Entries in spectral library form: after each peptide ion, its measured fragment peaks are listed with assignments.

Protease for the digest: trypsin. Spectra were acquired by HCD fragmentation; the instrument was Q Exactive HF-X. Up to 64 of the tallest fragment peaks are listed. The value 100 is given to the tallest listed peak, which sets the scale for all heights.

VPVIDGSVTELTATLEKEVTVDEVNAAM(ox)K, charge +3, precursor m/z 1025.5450
129.1039   12 y1-H2O; 169.1357   53 a2; 185.1673   5; 197.1310   100 b2; 240.1373   5; 294.1518   16 y2;
296.2006   56 b3; 300.9532   6; 310.2168   28 int(PVI); 365.1894   12 y3; 381.2907   18 a4; 409.2858   22 b4;
425.2453   19 int(PVID); 436.2279   9 y4; 524.3151   23 b5; 550.2727   14 y5; 597.3312   5; 606.3359   5;
632.8507   7; 649.3419   6 y6; 650.3574   10 b7-H2O; 668.3690   8 b7; 683.3748   6; 725.3770   6 y13++;
749.4252   7 b8-H2O; 767.4398   6 b8; 778.3876   11 y7; 893.4144   18 y8; 928.4885   4 y9-CH4SO; 942.0168   11 b18++;
971.1850   7; 983.0118   5 y18++; 991.5587   6 b19++; 992.5089   43; 997.5320   5 b10; 1004.2117   16 p-CH4SO+++;
1011.5351   5; 1019.8804   9; 1029.5269   7; 1093.5332   20 y10; 1104.0763   5 y20++; 1122.6132   5;
1154.6035   15 y21++; 1192.6066   12 y11; 1204.1368   6 y22++; 1204.6294   12 y22++ iso1; 1215.6528   5 y23-CH4SO++; 1244.1589   8 y24-CH4SO++;
1247.6561   4 y23++; 1248.1448   8; 1276.1614   23 y24++; 1301.6688   11 y25-CH4SO++; 1321.6499   13 y12; 1324.6677   5 y25-H2O++;
1333.6658   35 y25++; 1358.2267   10 y26-CH4SO++; 1381.7136   5 y26-NH3++; 1390.2074   31 y26++; 1407.7675   6; 1408.2327   5;
1439.7410   16 y27++; 1449.7380   6 y13; 1488.7600   5; 1578.7806   6 y14
Posterior probability: 0.98